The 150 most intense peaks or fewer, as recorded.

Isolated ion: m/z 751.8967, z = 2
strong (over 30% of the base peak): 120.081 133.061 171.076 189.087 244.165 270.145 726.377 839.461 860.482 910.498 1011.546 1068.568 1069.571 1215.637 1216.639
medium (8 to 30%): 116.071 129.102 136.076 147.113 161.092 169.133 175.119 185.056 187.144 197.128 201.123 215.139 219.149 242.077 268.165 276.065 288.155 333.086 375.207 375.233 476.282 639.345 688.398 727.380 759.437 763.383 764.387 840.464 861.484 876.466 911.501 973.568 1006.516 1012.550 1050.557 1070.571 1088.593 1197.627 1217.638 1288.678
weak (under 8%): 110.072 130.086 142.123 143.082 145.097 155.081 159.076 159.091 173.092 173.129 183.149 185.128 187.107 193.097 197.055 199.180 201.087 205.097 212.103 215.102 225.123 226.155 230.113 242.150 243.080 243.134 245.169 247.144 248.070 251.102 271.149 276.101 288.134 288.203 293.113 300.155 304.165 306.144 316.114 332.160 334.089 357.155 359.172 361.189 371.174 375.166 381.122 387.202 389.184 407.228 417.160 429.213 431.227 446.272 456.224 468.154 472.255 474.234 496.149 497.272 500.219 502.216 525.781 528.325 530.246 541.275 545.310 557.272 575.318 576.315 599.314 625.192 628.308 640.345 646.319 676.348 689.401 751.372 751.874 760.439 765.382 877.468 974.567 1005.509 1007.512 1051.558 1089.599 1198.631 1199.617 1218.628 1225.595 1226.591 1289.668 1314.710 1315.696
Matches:
1. STVFGTALSYTSLR (99%)
Modifications: none
Monoisotopic mass: 1501.7777 Da
Backbone bonds with an ion: 12 of 13
Source protein: Terpene cyclase/mutase family member (lss, A0A8C4I6W1)
Annotation:
- imm. F, 120.08
- imm. Y, 136.08
- int(TA-CO), 145.10
- int(TA-H2O), 155.08
- int(GT), 159.08
- a2, 161.09
- b2-H2O, 171.08
- int(TA), 173.09
- int(TV-CO), 173.13
- y1, 175.12
- int(AL), 185.13
- b2, 189.09
- int(TV), 201.12
- int(FG), 205.10
- int(GTA-H2O), 212.10
- int(VF-CO), 219.15
- int(GTA), 230.11
- int(VF), 247.14
- int(SY), 251.10
- b3-H2O, 270.15
- b3-H2O M+1, 271.15
- int(FGT-H2O), 288.13
- b3, 288.16
- y2, 288.20
- int(VFG), 304.17
- int(FGT), 306.14
- y3, 375.23
- b5-H2O, 474.23
- y4, 476.28
- y9-H2O^2, 497.27
- y10-H2O^2, 525.78
- y11-H2O^2, 599.31
- y5, 639.35
- y5 M+1, 640.35
- b7-H2O, 646.32
- y6, 726.38
- y6 M+1, 727.38
- y7, 839.46
- y7 M+1, 840.46
- y8, 910.50
- y8 M+1, 911.50
- y9, 1011.55
- y9 M+1, 1012.55
- y10-H2O, 1050.56
- y10-H2O M+1, 1051.56
- y10, 1068.57
- y10 M+1, 1069.57
- y10 M+2, 1070.57
- y11-H2O, 1197.63
- y11-H2O M+1, 1198.63
- y11, 1215.64
- y11 M+1, 1216.64
- y11 M+2, 1217.64
- y12, 1314.71
Likely co-fragmented peptide: DC[+57.0215]GYEISMGLMPK [z=2] - y1 147.11, y2 244.17, b2 276.07, b3 333.09, y3 375.21, b4 496.15, y5 545.31, b5 625.19, y6 676.35, y7 763.38, y8 876.47, y9 1005.51, y11 1225.60

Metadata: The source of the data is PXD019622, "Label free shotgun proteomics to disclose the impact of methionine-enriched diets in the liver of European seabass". Derived from Dicentrarchus labrax. Recorded for this sample: material: liver; time: 85 days of feeding. Digestion was done with trypsin. The instrument in this experiment was Q Exactive.